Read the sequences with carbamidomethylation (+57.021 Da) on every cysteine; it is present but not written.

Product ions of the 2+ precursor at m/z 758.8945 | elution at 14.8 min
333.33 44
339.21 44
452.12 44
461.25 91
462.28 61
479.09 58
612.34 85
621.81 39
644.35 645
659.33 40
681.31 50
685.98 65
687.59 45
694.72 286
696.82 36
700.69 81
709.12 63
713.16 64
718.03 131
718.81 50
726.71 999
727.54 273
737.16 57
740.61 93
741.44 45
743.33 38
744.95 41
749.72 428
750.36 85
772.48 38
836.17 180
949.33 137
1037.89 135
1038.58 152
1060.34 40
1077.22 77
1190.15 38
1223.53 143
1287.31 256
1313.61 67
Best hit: KTPLQINQDQM[+15.9949]GK
Match confidence: 99%
Chemical formula: C63H109N19O22S
Precursor mass error: +1.9 ppm
Cleavages seen: 7 of 12
Protein match: P-type Ca(2+) transporter (C8U37_10563, A0A2T5IMW7)
Residues: 237-249
Protein's organism: Trichococcus patagoniensis
Measured neutral mass: 1515.774 Da
Order not fixed by the main ion series: P3-L4, N7-D9, Q10-M11, G12-K13
Assignments: y(4) 479.09, y(7) 836.17, y(8) 949.33, y(9) 1077.22, y(11) 1287.31, y(11)++ 644.35, y(12)++ 694.72, b(6) 681.31, b(9) 1038.58, b(11) 1313.61, y(4)-H2O 461.25, y(9)-NH3 1060.34, parent-H2O++ 749.72

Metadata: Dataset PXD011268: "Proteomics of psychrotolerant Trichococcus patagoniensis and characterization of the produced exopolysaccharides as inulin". Species of origin: Trichococcus patagoniensis. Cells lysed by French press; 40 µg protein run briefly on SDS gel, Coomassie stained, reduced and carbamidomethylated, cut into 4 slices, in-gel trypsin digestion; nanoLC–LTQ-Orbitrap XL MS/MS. The sample: strain: DSM 18806T; material: cells; treatment: growth at 30 °C; extract: French press lysate, in-gel tryptic digest; fraction: gel slice a. Peptides were produced with trypsin as the protease. Precursor fragmentation: CID. The fragment scans are low resolution (about ±0.5 m/z).